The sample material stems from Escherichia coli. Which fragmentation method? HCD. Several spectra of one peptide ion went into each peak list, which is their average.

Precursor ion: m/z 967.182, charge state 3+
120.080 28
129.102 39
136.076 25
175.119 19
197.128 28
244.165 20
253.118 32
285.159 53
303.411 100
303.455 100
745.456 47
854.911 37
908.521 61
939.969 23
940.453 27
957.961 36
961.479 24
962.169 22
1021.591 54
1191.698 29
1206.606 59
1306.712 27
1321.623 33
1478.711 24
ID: DSYRSKFNLSGPIQDGLLYGSVTLLR, 60%
Fragment ions: 120.080 [imm. F], 136.076 [imm. Y], 175.119 [y1], 745.456 [y7], 854.911 [b15^2+], 908.521 [y8], 939.969 [b17^2+], 961.479 [precursor-NH3^3+], 1021.591 [y9], 1191.698 [y11], 1306.712 [y12]